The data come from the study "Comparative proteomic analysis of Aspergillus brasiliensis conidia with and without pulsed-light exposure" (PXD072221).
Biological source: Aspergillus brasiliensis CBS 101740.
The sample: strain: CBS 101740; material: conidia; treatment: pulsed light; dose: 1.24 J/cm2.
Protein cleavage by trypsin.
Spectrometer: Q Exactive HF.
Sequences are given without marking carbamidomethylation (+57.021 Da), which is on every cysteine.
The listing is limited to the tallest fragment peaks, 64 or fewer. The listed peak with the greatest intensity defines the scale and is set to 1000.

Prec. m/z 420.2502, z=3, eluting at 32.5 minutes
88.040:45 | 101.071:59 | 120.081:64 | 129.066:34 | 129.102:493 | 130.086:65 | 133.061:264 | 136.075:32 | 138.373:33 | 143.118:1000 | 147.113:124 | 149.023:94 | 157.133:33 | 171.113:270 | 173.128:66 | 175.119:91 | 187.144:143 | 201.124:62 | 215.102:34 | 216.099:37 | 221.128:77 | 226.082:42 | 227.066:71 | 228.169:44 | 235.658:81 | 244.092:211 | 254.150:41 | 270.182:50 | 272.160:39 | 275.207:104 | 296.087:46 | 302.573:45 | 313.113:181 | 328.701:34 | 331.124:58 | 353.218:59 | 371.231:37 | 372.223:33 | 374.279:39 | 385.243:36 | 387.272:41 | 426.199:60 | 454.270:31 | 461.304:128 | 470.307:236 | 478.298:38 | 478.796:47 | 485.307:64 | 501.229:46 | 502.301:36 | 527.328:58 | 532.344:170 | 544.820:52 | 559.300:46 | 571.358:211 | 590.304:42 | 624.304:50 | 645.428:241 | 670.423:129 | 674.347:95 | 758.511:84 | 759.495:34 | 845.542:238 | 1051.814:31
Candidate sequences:
#1 AVDQSILASVKK	0.99
Modified residues: none | Formula: C55H99N15O18 | Calculated mass: 1257.7293 Da | Precursor mass error: -0.4 ppm | Intensity explained: 62% | Bonds covered: 9 of 11 | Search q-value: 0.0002 | Protein match: 60S ribosomal protein L6 (ASPBRDRAFT_64478, A0A1L9UQ94) | Organism: Aspergillus brasiliensis | Precursor neutral mass: 1257.729 Da | Residues the ladder does not order: A1-V2, D3-Q4
Ions assigned:
a2	143.12
y1-18	129.10
b2	171.11
y6	645.43
y8	845.54
DQ internal	244.09
DQS-18 internal	313.11
y5	532.34
y4	461.30
y1	147.11
y2	275.21
y7	758.51
SI-28 internal	173.13
y1-17	130.09
SI internal	201.12
imm Q	101.07
DQS internal	331.12
y10(2+)	544.82
y9-17(2+)	478.80
b5	501.23
imm D	88.04
VK internal	228.17
LAS-18 internal	254.15
y3	374.28
LAS internal	272.16
y9-18(2+)	478.30
LASV internal	371.23
QS internal	216.10
SILA internal	385.24
VD internal	215.10
Probably co-isolated: KSGVIVGDDVLR, charge 3, m/z 419.91; its peaks: y1 175.12, b4 372.22, y3 387.27, b5 485.31, y4 502.30, y6 674.35